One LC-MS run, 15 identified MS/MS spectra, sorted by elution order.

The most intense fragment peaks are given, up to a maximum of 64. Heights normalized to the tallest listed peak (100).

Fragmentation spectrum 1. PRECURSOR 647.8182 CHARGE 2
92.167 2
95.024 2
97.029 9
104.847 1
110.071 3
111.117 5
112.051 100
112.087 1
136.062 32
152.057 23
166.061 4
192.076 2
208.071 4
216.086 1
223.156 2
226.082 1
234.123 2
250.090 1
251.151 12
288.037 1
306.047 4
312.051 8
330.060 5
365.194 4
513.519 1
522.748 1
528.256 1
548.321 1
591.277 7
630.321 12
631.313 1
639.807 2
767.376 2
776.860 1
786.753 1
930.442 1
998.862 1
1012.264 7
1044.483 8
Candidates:
1. IHNYHPATGER (very strong, 99%)
Precursor error: +0.3 ppm | Bonds covered: 5 of 10 | Protein match: D-xylonolactone lactonase (xylC, Q9A9Z1) | Precursor neutral mass: 1293.622 Da | Stretches of unproven order: P6-R11
Explained peaks:
y6: 630.32
b2: 251.15
y9: 1044.48
y10 2+: 591.28
b3: 365.19
Imm-H: 110.07
y7: 767.38
a2: 223.16
y8: 930.44
b4: 528.26
y9 2+: 522.75
Imm-R-NH3: 112.09

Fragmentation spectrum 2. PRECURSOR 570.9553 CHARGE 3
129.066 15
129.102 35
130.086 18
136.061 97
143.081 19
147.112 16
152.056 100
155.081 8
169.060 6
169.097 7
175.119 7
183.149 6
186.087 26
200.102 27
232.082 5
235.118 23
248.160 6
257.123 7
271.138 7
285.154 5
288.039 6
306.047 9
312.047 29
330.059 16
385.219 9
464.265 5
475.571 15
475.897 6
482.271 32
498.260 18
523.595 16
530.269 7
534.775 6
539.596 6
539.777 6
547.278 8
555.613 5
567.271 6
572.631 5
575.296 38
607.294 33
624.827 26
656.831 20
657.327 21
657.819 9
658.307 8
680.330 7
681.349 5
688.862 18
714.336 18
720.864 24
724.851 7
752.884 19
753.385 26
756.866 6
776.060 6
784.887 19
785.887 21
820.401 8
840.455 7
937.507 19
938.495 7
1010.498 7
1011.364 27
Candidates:
1. AAGAQVAM[Oxidation]HAIGDRGNR (strong, 90%)
Precursor error: +3.6 ppm | Bonds covered: 7 of 16 | Protein match: Metal-dependent hydrolase (CCNA_00695, A0A0H3C7L1) | Precursor neutral mass: 1709.844 Da | Stretches of unproven order: A7-N16
Explained peaks:
y11-CH4SO 2+: 575.30
y11 2+: 607.29
b3: 200.10
y15-CH4SO 2+ M+1: 753.39
y12-CH4SO 2+: 624.83
y13 2+: 720.86
y12 2+ M+1: 657.33
y12 2+: 656.83
b2: 143.08
y15-CH4SO 2+: 752.88
y15 2+: 784.89
b6: 498.26
y13-CH4SO 2+: 688.86
y15 3+: 523.60
y16 2+: 820.40
b4: 271.14
y1: 175.12
y8-H2O: 840.46

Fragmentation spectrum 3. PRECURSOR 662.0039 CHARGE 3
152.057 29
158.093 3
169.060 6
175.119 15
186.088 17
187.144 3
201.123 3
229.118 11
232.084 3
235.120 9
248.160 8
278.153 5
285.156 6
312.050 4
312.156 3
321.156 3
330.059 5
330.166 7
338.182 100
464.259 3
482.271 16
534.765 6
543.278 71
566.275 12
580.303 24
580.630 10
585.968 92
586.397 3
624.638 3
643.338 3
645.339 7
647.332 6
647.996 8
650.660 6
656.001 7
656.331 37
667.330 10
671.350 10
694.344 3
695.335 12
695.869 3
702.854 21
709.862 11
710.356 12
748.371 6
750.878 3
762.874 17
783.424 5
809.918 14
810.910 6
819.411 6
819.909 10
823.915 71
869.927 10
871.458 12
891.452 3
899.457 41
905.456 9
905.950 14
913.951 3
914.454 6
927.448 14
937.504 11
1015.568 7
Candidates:
1. IDTIGRNEPHRDIEYR (strong, 90%)
Precursor error: -1.2 ppm | Bonds covered: 7 of 15 | Protein match: DEAD-box RNA helicase-like protein (CCNA_01546, A0A0H3C896) | Precursor neutral mass: 1982.990 Da | Stretches of unproven order: I1-D2, I4-E8, P9-R11, I13-E14
Explained peaks:
y2: 338.18
y14 3+: 585.97
b14 2+: 823.92
y8 2+: 543.28
b8: 899.46
parent-NH3 3+: 656.33
y4: 580.30
b12 2+: 702.85
y12-NH3 2+: 762.87
y1: 175.12
y15-NH3 2+: 927.45
b15 2+ M+1: 905.95
y5: 695.34
a8: 871.46
b2: 229.12
y13-NH3 2+ M+1: 819.91
y14-NH3 2+: 869.93
internal PH: 235.12
b15 2+: 905.46
parent-H2O 3+: 656.00
b11 2+: 645.34
b3: 330.17
y13-NH3 2+: 819.41
y8-NH3 2+: 534.77
internal PHRDIE: 748.37
b3-H2O: 312.16
y1-NH3: 158.09
b12-NH3 2+: 694.34
y2-NH3: 321.16
b13-NH3 2+: 750.88
a2: 201.12

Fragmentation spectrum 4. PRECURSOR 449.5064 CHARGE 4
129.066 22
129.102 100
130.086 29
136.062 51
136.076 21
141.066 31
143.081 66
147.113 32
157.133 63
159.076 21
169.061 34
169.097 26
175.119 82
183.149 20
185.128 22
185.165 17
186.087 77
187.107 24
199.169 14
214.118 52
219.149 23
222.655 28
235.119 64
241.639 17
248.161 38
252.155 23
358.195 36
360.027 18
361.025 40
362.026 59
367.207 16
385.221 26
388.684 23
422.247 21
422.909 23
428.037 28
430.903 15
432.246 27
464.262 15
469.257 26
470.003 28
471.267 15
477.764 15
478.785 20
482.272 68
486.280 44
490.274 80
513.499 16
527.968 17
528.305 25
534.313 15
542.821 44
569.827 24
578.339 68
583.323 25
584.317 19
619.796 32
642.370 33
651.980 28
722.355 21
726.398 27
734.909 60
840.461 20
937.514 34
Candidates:
1. AAALGGAQALGAGRGELRR (strong, 95%)
2. AAAIGGAQALGAGRGELRR (very weak, 5%)
Precursor error: -0.4 ppm | Bonds covered: 12 of 18 | Protein match: N-formimino-L-glutamate deiminase (CCNA_01012, A0A0H3C6Y1) | Precursor neutral mass: 1793.996 Da | Stretches of unproven order: G6-A7, G11-A12, G13-R14, G15-E16, L17-R18
Explained peaks for the first candidate:
y1: 175.12
y15 3+: 490.27
internal GGA: 186.09
y11 2+: 578.34
b2: 143.08
y15 2+: 734.91
b3: 214.12
y10 2+: 542.82
y9 2+: 486.28
y12 2+: 642.37
y3 2+: 222.66
y15-NH3 2+: 726.40
y6-NH3 2+: 385.22
y16 3+ M+1: 528.31
b14 2+: 583.32
y11-NH3 2+: 569.83
y7 2+: 422.25
y16 3+: 527.97
y9-NH3 2+: 477.76
y14 3+: 471.27

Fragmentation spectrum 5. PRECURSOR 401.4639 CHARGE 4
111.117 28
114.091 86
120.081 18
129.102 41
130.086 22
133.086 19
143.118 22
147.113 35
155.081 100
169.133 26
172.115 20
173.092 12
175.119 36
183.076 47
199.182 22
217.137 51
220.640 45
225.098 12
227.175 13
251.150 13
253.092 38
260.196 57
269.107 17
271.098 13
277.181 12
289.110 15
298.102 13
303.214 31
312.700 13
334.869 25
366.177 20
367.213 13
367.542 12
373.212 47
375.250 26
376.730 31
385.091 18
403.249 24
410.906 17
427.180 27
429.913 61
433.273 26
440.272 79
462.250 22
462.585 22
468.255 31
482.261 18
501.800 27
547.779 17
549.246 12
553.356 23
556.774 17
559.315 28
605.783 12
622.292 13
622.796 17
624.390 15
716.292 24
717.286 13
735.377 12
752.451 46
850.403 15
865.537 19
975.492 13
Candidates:
1. EADGLDHLGAAIHKR (very strong, 99%)
Precursor error: -0.6 ppm | Bonds covered: 12 of 14 | Protein match: Short chain dehydrogenase (CCNA_01728, A0A0H3C836) | Precursor neutral mass: 1601.826 Da | Stretches of unproven order: E1-A2, G9-A10
Explained peaks:
y3: 440.27
y12 3+: 429.91
y10 3+: 373.21
b2-H2O: 183.08
y7: 752.45
y3 2+: 220.64
y1: 175.12
y13 3+: 468.26
y7 2+: 376.73
y2: 303.21
y10 2+: 559.32
y9 2+: 501.80
y8 2+: 433.27
y9 3+: 334.87
y4: 553.36
internal LDH: 366.18
y8: 865.54
y11 3+: 410.91
y5: 624.39
b3-H2O: 298.10
y5 2+: 312.70
y4 2+: 277.18
a2: 173.09

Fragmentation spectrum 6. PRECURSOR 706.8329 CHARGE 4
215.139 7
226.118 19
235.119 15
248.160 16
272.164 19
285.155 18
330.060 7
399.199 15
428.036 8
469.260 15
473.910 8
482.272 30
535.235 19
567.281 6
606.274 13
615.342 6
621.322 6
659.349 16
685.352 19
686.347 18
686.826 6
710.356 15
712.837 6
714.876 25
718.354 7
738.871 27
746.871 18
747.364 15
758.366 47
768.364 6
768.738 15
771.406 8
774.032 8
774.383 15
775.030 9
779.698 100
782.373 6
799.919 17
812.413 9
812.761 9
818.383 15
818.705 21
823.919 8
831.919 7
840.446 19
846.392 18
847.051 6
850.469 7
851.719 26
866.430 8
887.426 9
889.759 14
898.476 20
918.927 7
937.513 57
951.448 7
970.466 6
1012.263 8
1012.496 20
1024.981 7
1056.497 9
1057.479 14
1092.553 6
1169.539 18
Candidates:
1. TGITDPQFQHQM[Oxidation]SREEWPQLHDK (strong, 90%)
Precursor error: -0.3 ppm | Bonds covered: 6 of 22 | Protein match: Alpha-methylacyl-CoA racemase (CCNA_01917, A0A0H3C7Q8) | Precursor neutral mass: 2823.302 Da | Stretches of unproven order: T1-I3, T4-D5, P6-Q7, F8-Q9, H10-M12, S13-L20, H21-K23
Explained peaks:
y18 3+: 779.70
y20 3+: 851.72
b3: 272.16
y3: 399.20
y16 2+: 1056.50
y14 2+: 918.93
y11 2+: 712.84
b9-H2O: 970.47
b6-H2O: 567.28

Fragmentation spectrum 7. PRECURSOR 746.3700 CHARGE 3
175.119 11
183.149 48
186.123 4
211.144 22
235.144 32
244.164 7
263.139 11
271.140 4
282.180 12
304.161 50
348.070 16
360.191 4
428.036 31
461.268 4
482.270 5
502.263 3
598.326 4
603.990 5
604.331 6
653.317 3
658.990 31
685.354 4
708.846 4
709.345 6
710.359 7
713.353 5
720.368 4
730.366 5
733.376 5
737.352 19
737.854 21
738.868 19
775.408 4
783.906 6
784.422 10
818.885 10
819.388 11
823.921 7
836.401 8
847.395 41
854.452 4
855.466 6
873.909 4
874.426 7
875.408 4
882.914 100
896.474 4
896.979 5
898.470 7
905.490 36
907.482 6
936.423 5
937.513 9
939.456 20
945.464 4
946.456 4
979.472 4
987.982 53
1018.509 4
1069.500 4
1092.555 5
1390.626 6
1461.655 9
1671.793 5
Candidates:
1. VYPIAGYGAMQVGAHRFDER (very strong, 99%)
Precursor error: +1.5 ppm | Bonds covered: 9 of 19 | Protein match: DUF4440 domain-containing protein (CCNA_00934, A0A0H3C5Z6) | Precursor neutral mass: 2236.088 Da | Stretches of unproven order: V1-Y2, A9-D18
Explained peaks:
y16 2+: 882.91
y18 2+: 987.98
y2: 304.16
internal PI-CO: 183.15
y15 2+: 847.40
a2: 235.14
y18 3+: 658.99
internal PI: 211.14
y13 2+ M+1: 737.85
y17 2+: 939.46
y13 2+: 737.35
internal PIA: 282.18
b2: 263.14
y1: 175.12
y14 2+ M+1: 819.39
y14 2+: 818.89
y12 2+ M+1: 709.35
y18-NH3 2+: 979.47
y16-H2O 2+: 873.91
b3: 360.19
y12 2+: 708.85
internal PIAGY: 502.26

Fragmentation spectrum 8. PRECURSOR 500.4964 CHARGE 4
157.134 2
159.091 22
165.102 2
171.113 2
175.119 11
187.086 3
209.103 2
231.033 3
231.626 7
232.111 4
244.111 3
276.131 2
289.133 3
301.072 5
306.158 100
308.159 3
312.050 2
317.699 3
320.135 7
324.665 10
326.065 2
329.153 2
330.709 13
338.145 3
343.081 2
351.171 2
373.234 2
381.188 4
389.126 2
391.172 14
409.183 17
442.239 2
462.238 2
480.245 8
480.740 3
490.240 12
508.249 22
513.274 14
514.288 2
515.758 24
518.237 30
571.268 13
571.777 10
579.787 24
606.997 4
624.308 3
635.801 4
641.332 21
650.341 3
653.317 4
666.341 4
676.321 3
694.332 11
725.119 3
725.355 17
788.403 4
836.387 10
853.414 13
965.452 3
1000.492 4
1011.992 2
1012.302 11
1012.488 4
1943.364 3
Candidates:
1. EAHAVWFQALRGDPDMR (very strong, 99%)
Precursor error: +1.7 ppm | Bonds covered: 10 of 16 | Protein match: Acetyltransferase (CCNA_01531, A0A0H3C9M8) | Precursor neutral mass: 1997.956 Da | Stretches of unproven order: E1-H3, L10-D13, P14-D15
Explained peaks:
y2: 306.16
y4: 518.24
y10 2+: 579.79
y9 2+: 515.76
b5: 508.25
Imm-W: 159.09
b4: 409.18
b4-H2O: 391.17
y10-NH3 2+: 571.27
b5-H2O: 490.24
y1: 175.12
b6: 694.33
y8 2+: 480.25
b3-H2O: 320.14
y11 2+: 653.32
a4: 381.19
y9-H2O: 1012.49
b3: 338.15
y2-NH3: 289.13
b6-H2O: 676.32
internal LRGD: 442.24
internal AH: 209.10
internal AV: 171.11
internal FQ: 276.13
internal RGD: 329.15

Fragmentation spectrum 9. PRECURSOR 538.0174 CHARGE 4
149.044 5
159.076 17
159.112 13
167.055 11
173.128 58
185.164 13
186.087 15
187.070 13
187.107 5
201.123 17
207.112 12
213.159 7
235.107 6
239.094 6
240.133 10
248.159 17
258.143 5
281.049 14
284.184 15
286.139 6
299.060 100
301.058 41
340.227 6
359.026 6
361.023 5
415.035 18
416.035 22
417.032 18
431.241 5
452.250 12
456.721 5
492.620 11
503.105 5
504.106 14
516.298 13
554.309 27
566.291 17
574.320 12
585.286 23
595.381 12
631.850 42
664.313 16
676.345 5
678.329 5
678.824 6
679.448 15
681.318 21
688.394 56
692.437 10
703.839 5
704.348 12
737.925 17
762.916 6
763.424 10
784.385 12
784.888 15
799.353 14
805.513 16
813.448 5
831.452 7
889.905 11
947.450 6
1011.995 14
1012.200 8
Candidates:
1. ASVLFQHRDDWIDNGFTK (strong, 90%)
Precursor error: +0.8 ppm | Bonds covered: 9 of 17 | Protein match: TonB-dependent receptor (CCNA_02048, A0A0H3C9P0) | Precursor neutral mass: 2148.040 Da | Stretches of unproven order: A1-S2, F5-D10, G15-F16, T17-K18
Explained peaks:
b10 2+: 585.29
y6: 681.32
y5: 566.29
b2: 159.08
y2: 248.16
y4: 452.25
y14 2+: 889.91
b3-H2O: 240.13
b11 2+ M+1: 678.82
b11 2+: 678.33
b3: 258.14

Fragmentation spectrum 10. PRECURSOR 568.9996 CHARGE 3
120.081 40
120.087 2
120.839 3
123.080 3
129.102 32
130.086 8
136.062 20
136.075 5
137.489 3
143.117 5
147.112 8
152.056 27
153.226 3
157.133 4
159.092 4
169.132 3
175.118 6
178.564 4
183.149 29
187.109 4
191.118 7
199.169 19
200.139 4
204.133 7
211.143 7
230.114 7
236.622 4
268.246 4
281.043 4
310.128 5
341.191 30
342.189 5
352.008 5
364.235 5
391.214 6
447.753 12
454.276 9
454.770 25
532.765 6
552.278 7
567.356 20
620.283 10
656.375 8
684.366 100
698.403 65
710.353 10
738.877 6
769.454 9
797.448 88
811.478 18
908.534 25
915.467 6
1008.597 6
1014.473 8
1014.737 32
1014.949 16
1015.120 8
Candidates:
1. LADRVEIPIMLIHGK (very strong, 99%)
Precursor error: +0.8 ppm | Bonds covered: 9 of 14 | Protein match: Acylamino-acid-releasing enzyme (CCNA_01100, A0A0H3C6H0) | Precursor neutral mass: 1703.977 Da | Stretches of unproven order: L1-E6
Explained peaks:
b6: 684.37
b7: 797.45
y6: 698.40
y1-H2O: 129.10
y3: 341.19
internal IP-CO: 183.15
y8: 908.53
y8 2+: 454.77
y5: 567.36
y7: 811.48
b8 2+: 447.75
a7: 769.45
y4: 454.28
y1-NH3: 130.09
y1: 147.11
y2: 204.13
internal IP: 211.14
internal LIH: 364.24
a2: 157.13
y2-NH3: 187.11

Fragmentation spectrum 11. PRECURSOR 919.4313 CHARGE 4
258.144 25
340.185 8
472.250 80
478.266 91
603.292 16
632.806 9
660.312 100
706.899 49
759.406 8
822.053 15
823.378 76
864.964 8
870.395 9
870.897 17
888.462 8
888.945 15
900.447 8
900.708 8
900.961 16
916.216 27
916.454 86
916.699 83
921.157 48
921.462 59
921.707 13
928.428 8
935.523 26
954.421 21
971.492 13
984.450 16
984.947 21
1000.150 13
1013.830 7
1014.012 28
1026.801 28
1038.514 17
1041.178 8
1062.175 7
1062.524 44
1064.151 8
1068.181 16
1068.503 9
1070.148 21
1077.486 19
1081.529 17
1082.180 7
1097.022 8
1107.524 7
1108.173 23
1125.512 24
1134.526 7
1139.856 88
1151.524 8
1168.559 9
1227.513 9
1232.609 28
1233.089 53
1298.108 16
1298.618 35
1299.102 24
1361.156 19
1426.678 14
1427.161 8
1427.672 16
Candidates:
1. TGVPIEGPHKDDQFWIDRIQDSGEMYGMPEAR (strong, 90%)
Precursor error: +0.9 ppm | Bonds covered: 13 of 31 | Protein match: Zn-dependent hydrolase, glyoxalase II family (CCNA_01241, A0A0H3C7G9) | Precursor neutral mass: 3673.696 Da | Stretches of unproven order: T1-V3, I5-E6, G7-H9, K10-F14, I16-D17, R18-D21, S22-E24, P29-R32
Explained peaks:
y6: 660.31
y29 3+: 1139.86
y4: 472.25
y7: 823.38
y26 3+: 1026.80
b3: 258.14
y17 2+ M+1: 984.95
y8: 954.42
b24 2+: 1361.16
y18 2+: 1077.49
y15 2+ M+1: 870.90
y17 2+: 984.45
y5: 603.29
b25 2+: 1426.68
y11: 1227.51
y15 2+: 870.40
b28 3+: 1068.50
b9: 888.46
internal PIE: 340.19
y28 3+: 1107.52

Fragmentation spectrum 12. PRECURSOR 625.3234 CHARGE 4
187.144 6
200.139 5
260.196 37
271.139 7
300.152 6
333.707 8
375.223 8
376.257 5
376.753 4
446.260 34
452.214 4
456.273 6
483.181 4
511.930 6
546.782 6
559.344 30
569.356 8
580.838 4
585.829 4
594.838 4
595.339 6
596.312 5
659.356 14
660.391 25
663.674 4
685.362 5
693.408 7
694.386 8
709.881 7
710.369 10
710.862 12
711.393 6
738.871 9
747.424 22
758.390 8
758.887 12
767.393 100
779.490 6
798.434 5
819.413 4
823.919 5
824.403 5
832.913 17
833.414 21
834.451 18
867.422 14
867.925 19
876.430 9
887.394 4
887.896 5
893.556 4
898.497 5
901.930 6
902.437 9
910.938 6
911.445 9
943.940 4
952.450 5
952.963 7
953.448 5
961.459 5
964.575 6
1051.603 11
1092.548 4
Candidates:
1. LWRLPLNASHETDMSSTIADLK (very strong, 99%)
Precursor error: +0.4 ppm | Bonds covered: 17 of 21 | Protein match: Probable cytosol aminopeptidase (pepA, A0A0H3C759) | Precursor neutral mass: 2497.264 Da | Stretches of unproven order: L1-R3, N7-A8, L21-K22
Explained peaks:
b13 2+: 767.39
y2: 260.20
y4: 446.26
y5: 559.34
y6: 660.39
y7: 747.42
b14 2+ M+1: 833.41
b15-H2O 2+ M+1: 867.93
y8: 834.45
b14 2+: 832.91
b15-H2O 2+: 867.42
b11 2+: 659.36
b13-NH3 2+: 758.89
b9: 1051.60
b15 2+: 876.43
b16-H2O 2+ M+1: 911.45
b13-H2O 2+: 758.39
y3: 375.22
b4: 569.36
b5 2+: 333.71
b12 2+: 709.88
b3: 456.27
b6: 779.49
b8: 964.58
b16-H2O 2+: 910.94
b13 3+: 511.93
b10 2+ M+1: 595.34
internal IAD: 300.15
b14-NH3 2+: 824.40
b17-H2O 2+: 961.46
b10 2+: 594.84
internal HETD: 483.18
b10-H2O 2+: 585.83

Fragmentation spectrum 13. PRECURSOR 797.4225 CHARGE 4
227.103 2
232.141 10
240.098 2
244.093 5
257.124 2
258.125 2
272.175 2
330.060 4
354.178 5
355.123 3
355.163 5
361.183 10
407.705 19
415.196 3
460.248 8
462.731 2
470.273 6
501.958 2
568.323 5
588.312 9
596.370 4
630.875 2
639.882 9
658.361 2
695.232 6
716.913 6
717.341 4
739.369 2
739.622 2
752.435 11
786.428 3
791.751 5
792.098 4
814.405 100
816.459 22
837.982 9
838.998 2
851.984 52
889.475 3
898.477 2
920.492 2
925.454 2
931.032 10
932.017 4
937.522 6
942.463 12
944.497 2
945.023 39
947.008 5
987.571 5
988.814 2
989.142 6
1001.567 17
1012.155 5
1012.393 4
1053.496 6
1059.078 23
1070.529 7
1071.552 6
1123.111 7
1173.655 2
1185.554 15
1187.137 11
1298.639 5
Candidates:
1. VRVDLERLPLSPGAQAWLDQQPEQVEGR (very strong, 99%)
Precursor error: +0.9 ppm | Bonds covered: 17 of 27 | Protein match: Thiamine-monophosphate kinase (thiL, Q9A8J2) | Precursor neutral mass: 3185.661 Da | Stretches of unproven order: V1-D4, L5-L10, P12-G13, G27-R28
Explained peaks:
y7: 814.41
b16 2+: 851.98
b17 2+: 945.02
b19 2+: 1059.08
b15 2+: 816.46
y7 2+: 407.71
b18 2+: 1001.57
y10: 1185.55
y8: 942.46
b21 2+: 1187.14
b14 2+: 752.44
y3: 361.18
y2: 232.14
b11 2+: 639.88
y5: 588.31
y4: 460.25
b20 2+: 1123.11
y9: 1070.53
y9-NH3: 1053.50
b13 2+: 716.91
b4: 470.27
internal DQ: 244.09
internal QPE: 355.16
y11: 1298.64
b16 3+: 568.32
b21 3+: 791.75
internal QQP: 354.18
y6: 717.34
b10 2+: 596.37
internal WLD: 415.20
b11-H2O 2+: 630.88
b14 3+: 501.96
internal AW: 258.13
internal QQ: 257.12
y8-H2O 2+: 462.73
internal PE: 227.10

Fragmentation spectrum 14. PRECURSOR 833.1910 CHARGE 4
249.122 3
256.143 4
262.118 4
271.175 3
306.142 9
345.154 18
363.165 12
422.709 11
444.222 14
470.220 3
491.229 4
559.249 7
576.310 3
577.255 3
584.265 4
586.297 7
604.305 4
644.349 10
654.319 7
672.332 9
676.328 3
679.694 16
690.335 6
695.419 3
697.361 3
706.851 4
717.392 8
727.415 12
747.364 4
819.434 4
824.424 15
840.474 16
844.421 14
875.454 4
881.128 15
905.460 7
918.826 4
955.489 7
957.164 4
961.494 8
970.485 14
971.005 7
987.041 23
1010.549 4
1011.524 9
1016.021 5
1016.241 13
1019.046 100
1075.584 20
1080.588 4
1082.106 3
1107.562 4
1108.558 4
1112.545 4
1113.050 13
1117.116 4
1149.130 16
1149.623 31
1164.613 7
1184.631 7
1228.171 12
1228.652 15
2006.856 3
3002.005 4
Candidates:
1. GGFTVDLGGASAFLPGSQVDIRPVRDVGPLM[Oxidation]GK (strong, 90%)
Precursor error: +3.3 ppm | Bonds covered: 12 of 32 | Protein match: 30S ribosomal protein S1 (CCNA_03702, A0A0H3CCW5) | Precursor neutral mass: 3328.735 Da | Stretches of unproven order: G1-F3, V5-D6, G9-A10, S11-A12, P15-D20, I21-R22, P23-D26, V27-K33
Explained peaks:
y19 2+: 1019.05
y21 2+ M+1: 1149.62
y19-CH4SO 2+: 987.04
y20 2+: 1075.58
b4-H2O: 345.15
y21 2+: 1149.13
y19 3+: 679.69
b5-H2O: 444.22
b23-H2O 2+: 1113.05
y23 2+: 1228.17
y13 2+: 727.42
b4: 363.17
b7-H2O: 672.33
internal GFT: 306.14
y7: 717.39
b6-H2O: 559.25
y11: 1184.63
b7: 690.34
b3: 262.12
y21-CH4SO 2+: 1117.12
b8: 747.36
y19-NH3 2+: 1010.55
internal PGSQVD: 584.27
internal FT: 249.12
y13-CH4SO 2+: 695.42
b6: 577.26

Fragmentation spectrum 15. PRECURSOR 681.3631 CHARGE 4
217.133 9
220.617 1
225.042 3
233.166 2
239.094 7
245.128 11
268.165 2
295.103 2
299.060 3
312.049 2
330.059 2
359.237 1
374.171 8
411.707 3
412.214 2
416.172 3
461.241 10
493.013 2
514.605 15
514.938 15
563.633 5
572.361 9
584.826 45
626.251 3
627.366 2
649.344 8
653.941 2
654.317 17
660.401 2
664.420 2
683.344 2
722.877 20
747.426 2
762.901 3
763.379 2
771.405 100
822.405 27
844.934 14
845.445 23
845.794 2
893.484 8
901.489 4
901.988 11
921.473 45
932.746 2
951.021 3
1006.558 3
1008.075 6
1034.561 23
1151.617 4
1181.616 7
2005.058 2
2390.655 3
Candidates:
1. GVERPDPAVIFPFEPAALEDGRLAR (strong, 90%)
Precursor error: -0.2 ppm | Bonds covered: 10 of 24 | Protein match: ADP/GDP-polyphosphate phosphotransferase (ppk2, A0A0H3CBT8) | Precursor neutral mass: 2721.423 Da | Stretches of unproven order: G1-D6, P7-A8, P15-D20, G21-R22, L23-R25
Explained peaks:
y14 2+: 771.41
y11 2+: 584.83
b9: 921.47
b8: 822.41
b10: 1034.56
y13 2+: 722.88
b6: 654.32
y14 3+ M+1: 514.94
y14 3+: 514.61
y15 2+: 844.93
internal FP: 245.13
b9 2+: 461.24
internal FP-CO: 217.13
y5: 572.36
a9: 893.48
internal PFE: 374.17
y12 2+: 649.34
b11: 1181.62
y15 3+: 563.63
y11-NH3: 1151.62
y16 2+: 901.49
a10: 1006.56
y17 2+: 951.02
b8 2+: 411.71
y14-NH3 2+: 762.90
internal PAV: 268.17
y3: 359.24

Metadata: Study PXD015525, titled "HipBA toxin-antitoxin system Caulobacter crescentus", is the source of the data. The sample was prepared from Caulobacter vibrioides NA1000. The sample: strain: NA1000; material: cells; genotype: wild type; time: exponential phase; medium: PYE; extract: SCX fraction, IMAC phosphopeptide enrichment. Digested with trypsin. Spectra were recorded on Q Exactive using HCD fragmentation.